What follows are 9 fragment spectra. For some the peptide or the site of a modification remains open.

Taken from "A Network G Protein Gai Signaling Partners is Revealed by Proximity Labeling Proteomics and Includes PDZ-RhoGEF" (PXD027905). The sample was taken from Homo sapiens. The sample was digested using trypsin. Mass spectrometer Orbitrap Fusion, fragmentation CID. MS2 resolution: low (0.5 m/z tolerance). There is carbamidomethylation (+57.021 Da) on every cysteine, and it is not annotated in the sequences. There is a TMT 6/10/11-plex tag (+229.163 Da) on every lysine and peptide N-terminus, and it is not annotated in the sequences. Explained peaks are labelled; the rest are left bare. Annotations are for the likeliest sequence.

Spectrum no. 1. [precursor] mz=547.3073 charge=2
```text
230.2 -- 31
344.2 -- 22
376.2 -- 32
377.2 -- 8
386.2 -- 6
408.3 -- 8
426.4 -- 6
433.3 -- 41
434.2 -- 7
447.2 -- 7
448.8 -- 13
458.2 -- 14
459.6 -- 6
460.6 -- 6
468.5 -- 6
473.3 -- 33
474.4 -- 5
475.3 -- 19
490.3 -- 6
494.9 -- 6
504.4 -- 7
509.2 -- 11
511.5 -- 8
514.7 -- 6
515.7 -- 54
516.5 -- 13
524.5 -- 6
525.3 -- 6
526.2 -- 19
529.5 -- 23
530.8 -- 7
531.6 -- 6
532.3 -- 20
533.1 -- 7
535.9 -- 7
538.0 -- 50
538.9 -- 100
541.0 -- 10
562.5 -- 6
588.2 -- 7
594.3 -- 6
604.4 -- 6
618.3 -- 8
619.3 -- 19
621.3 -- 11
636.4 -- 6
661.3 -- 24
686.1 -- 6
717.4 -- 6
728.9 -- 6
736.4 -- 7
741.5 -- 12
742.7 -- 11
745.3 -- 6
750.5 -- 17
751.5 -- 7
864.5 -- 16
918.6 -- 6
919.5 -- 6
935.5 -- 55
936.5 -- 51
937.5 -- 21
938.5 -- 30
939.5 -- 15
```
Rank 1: not identified

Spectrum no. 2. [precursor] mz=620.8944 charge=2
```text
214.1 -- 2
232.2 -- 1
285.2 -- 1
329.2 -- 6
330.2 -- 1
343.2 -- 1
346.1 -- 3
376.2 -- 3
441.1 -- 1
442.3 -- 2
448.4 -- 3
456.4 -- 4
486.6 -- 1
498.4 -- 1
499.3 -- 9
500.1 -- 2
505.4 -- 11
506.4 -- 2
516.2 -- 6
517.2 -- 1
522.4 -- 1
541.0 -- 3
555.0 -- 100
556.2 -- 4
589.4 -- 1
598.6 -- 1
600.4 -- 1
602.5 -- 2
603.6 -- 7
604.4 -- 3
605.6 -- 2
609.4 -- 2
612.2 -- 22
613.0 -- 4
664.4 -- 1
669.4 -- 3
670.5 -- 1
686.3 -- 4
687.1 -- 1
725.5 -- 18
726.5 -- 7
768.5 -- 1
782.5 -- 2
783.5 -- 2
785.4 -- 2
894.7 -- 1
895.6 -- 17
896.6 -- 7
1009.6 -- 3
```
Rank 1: no reliable match

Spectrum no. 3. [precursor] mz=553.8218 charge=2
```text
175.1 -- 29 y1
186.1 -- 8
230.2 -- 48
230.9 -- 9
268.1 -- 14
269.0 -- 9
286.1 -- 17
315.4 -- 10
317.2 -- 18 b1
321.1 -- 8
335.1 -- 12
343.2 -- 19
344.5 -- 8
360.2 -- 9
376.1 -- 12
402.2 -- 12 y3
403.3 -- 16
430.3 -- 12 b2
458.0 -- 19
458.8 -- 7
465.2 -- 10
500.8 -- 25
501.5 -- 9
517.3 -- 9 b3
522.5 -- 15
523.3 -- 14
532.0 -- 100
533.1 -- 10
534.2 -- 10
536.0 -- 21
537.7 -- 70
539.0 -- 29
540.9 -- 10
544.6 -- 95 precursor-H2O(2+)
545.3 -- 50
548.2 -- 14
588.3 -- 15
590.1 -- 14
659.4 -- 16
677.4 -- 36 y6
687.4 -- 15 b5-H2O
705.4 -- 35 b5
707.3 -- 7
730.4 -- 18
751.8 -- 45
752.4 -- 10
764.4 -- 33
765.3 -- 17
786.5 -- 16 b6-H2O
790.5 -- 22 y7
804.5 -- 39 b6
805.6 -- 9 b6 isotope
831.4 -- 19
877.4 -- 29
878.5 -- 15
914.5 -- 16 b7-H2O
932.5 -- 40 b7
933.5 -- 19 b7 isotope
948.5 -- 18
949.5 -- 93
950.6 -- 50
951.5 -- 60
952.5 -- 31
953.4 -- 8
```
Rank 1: SISSTVQR - 80%; alternatively another sequence or form - 20%

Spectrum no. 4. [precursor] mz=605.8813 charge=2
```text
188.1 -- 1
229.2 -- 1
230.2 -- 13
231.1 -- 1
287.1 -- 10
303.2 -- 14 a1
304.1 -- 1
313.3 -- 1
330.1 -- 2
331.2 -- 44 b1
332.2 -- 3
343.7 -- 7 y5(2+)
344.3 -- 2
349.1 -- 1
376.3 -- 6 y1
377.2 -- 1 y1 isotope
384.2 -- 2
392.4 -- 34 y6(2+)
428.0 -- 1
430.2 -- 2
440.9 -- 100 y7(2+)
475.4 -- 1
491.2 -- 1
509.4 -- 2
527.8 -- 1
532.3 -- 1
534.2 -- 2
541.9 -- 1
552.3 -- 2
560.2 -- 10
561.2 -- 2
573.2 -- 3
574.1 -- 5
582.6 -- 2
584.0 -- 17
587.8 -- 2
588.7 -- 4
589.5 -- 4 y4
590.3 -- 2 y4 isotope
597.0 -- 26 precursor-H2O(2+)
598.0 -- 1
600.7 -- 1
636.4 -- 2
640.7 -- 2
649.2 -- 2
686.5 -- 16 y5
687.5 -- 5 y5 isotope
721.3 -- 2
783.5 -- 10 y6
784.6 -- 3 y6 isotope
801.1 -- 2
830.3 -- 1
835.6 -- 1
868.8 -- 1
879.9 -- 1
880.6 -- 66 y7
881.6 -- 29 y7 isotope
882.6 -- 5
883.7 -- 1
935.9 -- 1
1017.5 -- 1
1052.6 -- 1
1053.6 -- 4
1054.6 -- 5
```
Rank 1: TPPPGGVK - 95%
Mods: only the fixed ones | Order not fixed by the main ion series: G5-V7

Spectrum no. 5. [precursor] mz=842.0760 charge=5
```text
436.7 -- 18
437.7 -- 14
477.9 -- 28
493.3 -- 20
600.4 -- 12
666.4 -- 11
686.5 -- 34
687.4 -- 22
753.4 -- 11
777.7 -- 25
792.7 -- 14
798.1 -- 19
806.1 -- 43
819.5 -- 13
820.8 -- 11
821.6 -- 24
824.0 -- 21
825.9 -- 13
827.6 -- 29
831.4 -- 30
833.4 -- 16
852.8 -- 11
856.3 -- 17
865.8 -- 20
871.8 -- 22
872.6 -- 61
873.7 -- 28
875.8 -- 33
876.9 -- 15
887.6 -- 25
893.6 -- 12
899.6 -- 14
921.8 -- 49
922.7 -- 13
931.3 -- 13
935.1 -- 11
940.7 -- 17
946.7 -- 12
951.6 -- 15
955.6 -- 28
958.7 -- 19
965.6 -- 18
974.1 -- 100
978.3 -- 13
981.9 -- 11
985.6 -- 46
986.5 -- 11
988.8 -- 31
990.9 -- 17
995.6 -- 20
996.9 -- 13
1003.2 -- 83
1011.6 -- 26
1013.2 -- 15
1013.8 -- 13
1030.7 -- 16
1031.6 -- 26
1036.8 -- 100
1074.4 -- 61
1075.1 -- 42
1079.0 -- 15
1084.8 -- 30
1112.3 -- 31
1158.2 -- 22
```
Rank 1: unassigned

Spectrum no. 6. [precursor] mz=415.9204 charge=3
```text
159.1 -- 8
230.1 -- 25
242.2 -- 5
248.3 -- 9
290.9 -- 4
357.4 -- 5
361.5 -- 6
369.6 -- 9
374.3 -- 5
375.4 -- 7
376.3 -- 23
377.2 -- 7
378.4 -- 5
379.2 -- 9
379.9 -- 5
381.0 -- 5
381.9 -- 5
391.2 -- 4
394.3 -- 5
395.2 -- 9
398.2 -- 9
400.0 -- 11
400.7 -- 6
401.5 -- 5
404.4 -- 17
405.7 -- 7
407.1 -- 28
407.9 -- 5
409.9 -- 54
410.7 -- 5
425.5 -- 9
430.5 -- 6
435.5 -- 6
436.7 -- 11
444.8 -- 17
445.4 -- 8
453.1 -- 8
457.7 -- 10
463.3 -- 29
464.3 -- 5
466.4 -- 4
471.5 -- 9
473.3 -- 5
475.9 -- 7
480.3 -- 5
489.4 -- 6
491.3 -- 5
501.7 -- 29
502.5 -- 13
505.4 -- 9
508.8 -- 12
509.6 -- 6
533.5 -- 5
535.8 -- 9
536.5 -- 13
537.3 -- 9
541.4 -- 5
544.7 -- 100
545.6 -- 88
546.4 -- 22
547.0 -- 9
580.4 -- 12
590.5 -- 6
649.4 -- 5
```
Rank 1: no peptide assigned

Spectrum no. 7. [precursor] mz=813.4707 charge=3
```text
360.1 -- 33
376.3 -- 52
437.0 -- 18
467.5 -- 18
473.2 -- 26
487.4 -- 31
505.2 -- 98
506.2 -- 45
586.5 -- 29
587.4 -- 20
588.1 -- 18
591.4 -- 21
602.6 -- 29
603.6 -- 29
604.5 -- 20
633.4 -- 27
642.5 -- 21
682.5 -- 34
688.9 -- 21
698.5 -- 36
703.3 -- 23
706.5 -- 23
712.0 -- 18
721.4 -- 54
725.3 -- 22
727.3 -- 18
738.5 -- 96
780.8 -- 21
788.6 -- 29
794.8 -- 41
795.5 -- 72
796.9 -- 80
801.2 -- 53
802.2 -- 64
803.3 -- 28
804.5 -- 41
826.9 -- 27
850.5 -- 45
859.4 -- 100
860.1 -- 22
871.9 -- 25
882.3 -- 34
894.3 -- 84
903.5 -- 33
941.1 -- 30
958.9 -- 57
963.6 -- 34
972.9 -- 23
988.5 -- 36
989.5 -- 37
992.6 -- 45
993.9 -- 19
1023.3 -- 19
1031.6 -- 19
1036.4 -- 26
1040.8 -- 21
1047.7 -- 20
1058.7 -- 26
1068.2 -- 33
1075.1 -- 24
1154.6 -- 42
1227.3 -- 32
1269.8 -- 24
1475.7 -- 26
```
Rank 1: unidentified

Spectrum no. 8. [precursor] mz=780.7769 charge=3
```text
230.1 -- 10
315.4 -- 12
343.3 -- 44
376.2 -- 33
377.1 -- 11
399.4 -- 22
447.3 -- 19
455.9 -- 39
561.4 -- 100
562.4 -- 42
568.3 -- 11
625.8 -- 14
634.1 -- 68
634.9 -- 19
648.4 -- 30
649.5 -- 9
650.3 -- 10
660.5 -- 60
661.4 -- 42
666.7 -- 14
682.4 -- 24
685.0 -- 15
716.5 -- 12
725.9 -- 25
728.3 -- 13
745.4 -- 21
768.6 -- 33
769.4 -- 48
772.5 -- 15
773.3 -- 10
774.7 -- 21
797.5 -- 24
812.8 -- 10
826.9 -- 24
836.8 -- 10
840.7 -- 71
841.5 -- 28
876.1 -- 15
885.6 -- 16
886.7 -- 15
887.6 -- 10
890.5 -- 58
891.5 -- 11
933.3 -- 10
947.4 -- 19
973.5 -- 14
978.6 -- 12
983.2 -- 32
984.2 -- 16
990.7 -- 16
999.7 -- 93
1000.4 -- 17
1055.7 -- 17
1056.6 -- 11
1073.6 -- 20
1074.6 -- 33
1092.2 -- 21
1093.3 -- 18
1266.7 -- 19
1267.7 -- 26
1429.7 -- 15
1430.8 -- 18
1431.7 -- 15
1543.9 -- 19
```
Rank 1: no peptide assigned

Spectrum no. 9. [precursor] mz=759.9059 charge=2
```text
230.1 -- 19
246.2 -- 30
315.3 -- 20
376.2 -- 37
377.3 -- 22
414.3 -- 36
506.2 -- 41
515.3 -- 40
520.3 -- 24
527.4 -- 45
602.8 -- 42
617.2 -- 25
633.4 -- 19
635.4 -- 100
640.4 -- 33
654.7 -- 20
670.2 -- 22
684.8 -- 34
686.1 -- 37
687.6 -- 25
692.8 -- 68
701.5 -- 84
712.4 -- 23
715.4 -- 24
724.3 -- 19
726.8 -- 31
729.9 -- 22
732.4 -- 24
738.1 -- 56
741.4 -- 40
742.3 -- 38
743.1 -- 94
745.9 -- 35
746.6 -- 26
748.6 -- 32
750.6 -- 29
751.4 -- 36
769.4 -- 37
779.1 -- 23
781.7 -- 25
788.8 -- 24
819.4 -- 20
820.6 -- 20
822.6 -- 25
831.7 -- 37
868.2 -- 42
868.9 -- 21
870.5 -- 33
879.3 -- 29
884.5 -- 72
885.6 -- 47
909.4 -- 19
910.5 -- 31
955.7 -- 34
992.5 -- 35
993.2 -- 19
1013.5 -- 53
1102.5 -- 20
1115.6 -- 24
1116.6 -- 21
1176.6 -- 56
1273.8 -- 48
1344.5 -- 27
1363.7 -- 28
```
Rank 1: not identified